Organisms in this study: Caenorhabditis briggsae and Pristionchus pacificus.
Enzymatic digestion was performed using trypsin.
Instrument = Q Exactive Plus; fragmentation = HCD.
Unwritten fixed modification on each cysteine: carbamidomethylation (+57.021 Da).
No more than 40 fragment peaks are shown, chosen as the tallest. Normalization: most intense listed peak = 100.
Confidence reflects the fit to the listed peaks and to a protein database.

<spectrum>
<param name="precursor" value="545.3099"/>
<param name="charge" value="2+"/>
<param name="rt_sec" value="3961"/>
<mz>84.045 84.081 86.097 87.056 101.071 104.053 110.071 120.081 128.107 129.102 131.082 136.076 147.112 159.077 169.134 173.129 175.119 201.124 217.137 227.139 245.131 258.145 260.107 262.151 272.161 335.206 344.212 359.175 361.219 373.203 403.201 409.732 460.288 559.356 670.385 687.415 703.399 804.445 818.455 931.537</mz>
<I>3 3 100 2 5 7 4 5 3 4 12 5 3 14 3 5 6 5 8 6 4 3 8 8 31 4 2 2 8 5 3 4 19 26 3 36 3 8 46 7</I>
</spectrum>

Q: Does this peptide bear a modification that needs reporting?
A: No, none.

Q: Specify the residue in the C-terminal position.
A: Arginine, symbol R.

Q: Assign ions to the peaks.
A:
m/z 175.119: y1
m/z 262.151: y2
m/z 361.219: y3
m/z 460.288: y4
m/z 559.356: y5
m/z 687.415: y6
m/z 344.212: y6^2
m/z 818.455: y7
m/z 409.732: y7^2
m/z 931.537: y8
m/z 159.077: b2
m/z 272.161: b3
m/z 403.201: b4
m/z 670.385: y6-17
m/z 335.206: y6-18^2
m/z 131.082: a2
m/z 217.137: int IM-28
m/z 245.131: int IM
m/z 260.107: int MQ
m/z 359.175: int MQV
m/z 84.045: immonium Q-17
m/z 86.097: immonium L/I
m/z 101.071: immonium Q
m/z 104.053: immonium M

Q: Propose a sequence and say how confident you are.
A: SAIMQVVVSR
Confidence in the match: high, 99%
Close rivals: none in contention

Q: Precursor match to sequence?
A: The theoretical value, m/z 545.3079, yields a relative error of +3.7 ppm.

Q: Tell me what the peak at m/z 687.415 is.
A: m/z 687.415 = y6; the last 6 residues (QVVVSR), charge 1+.

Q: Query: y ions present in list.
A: y1, y2, y3, y4, y5, y6, y7 and y8.

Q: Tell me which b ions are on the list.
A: b2, b3 and b4.